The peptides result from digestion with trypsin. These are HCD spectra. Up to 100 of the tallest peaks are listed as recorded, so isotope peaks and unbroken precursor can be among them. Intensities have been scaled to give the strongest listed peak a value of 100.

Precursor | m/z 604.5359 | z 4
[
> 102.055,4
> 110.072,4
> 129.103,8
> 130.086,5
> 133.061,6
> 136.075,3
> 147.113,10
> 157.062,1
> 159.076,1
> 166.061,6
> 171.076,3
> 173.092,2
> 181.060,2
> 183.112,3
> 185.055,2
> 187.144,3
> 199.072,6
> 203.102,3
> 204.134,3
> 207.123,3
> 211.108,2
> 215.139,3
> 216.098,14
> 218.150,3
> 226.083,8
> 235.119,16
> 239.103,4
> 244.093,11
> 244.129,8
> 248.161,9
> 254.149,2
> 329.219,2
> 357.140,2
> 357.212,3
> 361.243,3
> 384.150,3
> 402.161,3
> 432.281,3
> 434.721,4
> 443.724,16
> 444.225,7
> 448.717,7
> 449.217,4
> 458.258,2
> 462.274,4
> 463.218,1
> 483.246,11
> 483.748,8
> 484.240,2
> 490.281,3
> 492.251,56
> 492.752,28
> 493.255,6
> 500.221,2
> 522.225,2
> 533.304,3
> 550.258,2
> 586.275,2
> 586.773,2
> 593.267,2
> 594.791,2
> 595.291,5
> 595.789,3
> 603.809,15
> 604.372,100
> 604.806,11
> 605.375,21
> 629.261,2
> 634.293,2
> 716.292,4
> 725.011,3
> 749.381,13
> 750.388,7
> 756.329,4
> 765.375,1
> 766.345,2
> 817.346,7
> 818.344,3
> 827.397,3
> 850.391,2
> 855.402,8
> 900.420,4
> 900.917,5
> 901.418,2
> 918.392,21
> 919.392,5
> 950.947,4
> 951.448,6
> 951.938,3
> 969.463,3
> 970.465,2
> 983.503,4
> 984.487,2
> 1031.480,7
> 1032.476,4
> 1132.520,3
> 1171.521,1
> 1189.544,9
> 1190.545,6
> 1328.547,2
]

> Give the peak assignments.
- 102.055: imm E
- 110.072: imm H
- 129.103: y1-H2O
- 130.086: y1-NH3
- 147.113: y1
- 159.076: GT internal
- 183.112: y3++
- 187.144: TI-CO internal
- 203.102: TT internal
- 207.123: PH-CO internal
- 215.139: TI internal
- 216.098: a2
- 218.150: y2
- 226.083: b2-H2O
- 235.119: PH internal
- 244.093: b2
- 384.150: b4-H2O
- 402.161: b4
- 434.721: y8-H2O++
- 443.724: y8++
- 444.225: y8++ isotope
- 462.274: y4
- 483.246: y9-H2O++
- 483.748: y9-H2O++ isotope
- 492.251: y9++
- 492.752: y9++ isotope
- 493.255: y9++ 2nd isotope
- 533.304: y5
- 634.293: y18+++
- 749.381: y7
- 750.388: y7 isotope
- 756.329: b15-H2O++
- 900.420: y17++
- 900.917: y17++ isotope
- 901.418: y17++ 2nd isotope
- 950.947: y18++
- 951.448: y18++ isotope
- 983.503: y9

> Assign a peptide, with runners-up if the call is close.
NEGTITTSENRGGDPHSEAPFAK [0.99]

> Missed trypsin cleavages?
Cleavage was missed after R11, for a total of 1.

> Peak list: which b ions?
b2 and b4.

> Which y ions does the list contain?
y1, y2, y3, y4, y5, y7, y8, y9, y17 and y18.